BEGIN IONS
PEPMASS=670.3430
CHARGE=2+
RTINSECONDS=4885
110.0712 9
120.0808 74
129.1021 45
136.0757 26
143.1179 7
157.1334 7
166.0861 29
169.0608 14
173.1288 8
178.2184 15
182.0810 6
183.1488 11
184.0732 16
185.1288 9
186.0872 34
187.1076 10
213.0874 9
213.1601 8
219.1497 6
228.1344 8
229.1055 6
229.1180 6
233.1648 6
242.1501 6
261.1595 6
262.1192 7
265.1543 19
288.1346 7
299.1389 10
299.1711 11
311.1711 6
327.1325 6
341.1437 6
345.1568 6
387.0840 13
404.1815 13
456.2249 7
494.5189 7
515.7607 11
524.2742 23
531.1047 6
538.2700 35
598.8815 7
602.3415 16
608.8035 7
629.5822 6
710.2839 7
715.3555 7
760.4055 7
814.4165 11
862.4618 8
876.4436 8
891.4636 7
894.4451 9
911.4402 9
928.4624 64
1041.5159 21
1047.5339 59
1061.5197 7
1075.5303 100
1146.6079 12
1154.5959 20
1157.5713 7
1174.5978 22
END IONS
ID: GQIFRPDNFVF
ID confidence: 99%
Calculated mass: 1338.6721 Da
Neutral mass: 1338.671 Da
Order not fixed by the main ion series: G1-Q2, P6-D7
Ions assigned: 1075.5303 is b9, 120.0808 is imm. F, 928.4624 is b8, 1047.5339 is a9, 538.2700 is b9^2, 186.0872 is b2, 166.0861 is y1, 1174.5978 is b10, 1041.5159 is y8, 1154.5959 is y9, 265.1543 is y2, 602.3415 is b5, 169.0608 is b2-NH3, 1146.6079 is a10, 299.1711 is b3, 814.4165 is b7, 911.4402 is b8-NH3, 213.0874 is internal PD, 894.4451 is y7, 876.4436 is y7-H2O, 262.1192 is internal NF, 1157.5713 is b10-NH3, 456.2249 is b8-NH3^2, 261.1595 is internal IF, 242.1501 is internal QI, 233.1648 is internal IF-CO

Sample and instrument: The sample material stems from Homo sapiens. Recorded for this sample: extract: HLA-I bound peptides (immunoprecipitation). No protease was used to prepare these peptides. The mass spectrometer used was Orbitrap Fusion Lumos, with HCD as the fragmentation method.